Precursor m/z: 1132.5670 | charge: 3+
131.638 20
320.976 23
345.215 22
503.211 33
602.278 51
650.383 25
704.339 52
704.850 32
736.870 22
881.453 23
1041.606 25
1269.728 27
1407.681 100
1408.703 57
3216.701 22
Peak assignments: 345.22 -> y3, 1407.68 -> y14, 704.34 -> y14(2+), 503.21 -> b4, 602.28 -> b5
Candidate: MQWGVPGTLVLSPIYTSSAPDSLNFSSSGAPTK
Certainty: 0.60
Precursor neutral mass: 3394.679 Da

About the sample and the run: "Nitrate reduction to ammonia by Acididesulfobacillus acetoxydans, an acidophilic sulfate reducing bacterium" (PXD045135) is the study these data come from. Origin (species): Acididesulfobacillus acetoxydans. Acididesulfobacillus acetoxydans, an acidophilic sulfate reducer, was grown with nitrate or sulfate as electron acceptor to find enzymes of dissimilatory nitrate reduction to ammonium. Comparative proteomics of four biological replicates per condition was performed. Sample conditions: strain: DSM 29876; material: cells; medium: anoxic basal medium with glycerol and yeast extract; time: mid-exponential phase; treatment: nitrate as electron acceptor (20 mM nitrate). Proteolysis was carried out with trypsin. Instrument: Orbitrap Exploris 480, HCD.